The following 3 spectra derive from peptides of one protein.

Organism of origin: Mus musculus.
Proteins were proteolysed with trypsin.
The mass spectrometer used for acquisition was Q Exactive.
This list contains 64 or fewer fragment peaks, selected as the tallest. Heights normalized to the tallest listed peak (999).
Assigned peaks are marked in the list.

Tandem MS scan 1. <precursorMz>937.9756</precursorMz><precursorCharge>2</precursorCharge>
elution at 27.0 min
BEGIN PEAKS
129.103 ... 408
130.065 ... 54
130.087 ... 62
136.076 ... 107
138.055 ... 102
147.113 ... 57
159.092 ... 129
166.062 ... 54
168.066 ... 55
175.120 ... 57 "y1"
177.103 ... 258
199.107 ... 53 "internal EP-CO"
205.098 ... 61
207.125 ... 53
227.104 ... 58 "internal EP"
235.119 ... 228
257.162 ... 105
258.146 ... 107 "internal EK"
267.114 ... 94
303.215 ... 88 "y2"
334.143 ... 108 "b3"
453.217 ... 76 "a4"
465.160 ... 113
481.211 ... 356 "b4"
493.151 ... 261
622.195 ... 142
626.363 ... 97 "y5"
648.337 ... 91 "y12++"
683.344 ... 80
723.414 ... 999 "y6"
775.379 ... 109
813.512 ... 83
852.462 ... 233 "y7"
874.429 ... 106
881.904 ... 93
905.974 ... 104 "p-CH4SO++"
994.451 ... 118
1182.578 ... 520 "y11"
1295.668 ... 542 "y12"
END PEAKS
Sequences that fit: {"VSM[+15.9949]FVLGTGDEPPPEKR": "99%"}

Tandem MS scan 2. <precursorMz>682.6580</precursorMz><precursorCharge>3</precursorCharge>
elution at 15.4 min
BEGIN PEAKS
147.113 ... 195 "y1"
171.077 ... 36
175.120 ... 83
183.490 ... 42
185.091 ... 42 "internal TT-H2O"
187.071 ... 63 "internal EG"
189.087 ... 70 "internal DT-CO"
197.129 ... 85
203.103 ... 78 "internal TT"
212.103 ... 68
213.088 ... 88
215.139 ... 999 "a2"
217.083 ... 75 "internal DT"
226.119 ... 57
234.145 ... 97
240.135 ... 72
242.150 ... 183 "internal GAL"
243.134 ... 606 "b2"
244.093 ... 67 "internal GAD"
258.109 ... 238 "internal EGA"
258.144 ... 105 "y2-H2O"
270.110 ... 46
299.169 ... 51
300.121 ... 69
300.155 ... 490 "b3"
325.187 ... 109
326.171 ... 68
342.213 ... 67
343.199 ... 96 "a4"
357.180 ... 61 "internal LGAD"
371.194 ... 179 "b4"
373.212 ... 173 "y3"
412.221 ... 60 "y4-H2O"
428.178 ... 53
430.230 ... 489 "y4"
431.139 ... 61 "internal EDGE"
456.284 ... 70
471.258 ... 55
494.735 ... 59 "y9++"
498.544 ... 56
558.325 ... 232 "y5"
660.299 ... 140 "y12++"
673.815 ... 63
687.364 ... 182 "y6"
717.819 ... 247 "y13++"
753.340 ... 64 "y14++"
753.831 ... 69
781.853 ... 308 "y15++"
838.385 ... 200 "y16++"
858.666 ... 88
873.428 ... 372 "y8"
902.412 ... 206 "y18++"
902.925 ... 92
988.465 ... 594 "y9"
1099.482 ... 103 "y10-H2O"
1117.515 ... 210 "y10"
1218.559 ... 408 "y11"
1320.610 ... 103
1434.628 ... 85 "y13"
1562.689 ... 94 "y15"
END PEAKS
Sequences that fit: {"LEGALGADTTEDGEEKGPEK": "99%"}

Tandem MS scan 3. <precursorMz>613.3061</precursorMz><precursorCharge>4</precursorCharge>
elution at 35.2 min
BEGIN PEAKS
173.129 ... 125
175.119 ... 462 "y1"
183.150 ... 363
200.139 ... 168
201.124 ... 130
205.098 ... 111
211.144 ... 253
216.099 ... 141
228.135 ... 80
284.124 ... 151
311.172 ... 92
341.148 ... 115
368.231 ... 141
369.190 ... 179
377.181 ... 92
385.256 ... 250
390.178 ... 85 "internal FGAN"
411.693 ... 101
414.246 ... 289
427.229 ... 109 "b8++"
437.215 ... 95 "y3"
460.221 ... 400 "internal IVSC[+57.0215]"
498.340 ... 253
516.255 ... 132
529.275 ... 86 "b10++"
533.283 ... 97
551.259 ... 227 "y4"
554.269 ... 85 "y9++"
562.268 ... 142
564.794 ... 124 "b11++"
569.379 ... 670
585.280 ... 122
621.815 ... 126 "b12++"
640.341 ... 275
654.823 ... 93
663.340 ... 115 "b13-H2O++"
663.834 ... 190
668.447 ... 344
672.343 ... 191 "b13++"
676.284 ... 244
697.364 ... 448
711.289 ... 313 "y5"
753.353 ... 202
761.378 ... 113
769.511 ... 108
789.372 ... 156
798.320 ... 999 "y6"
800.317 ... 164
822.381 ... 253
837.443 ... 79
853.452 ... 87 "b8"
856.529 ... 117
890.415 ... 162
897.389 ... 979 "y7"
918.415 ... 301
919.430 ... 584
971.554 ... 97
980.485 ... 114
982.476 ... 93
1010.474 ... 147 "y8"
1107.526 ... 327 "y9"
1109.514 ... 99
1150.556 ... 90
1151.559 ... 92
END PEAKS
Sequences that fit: {"QKHSATTVFGANTPIVSC[+57.0215]NFDR": "99%"}

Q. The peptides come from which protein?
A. Myoferlin (Myof, Q69ZN7).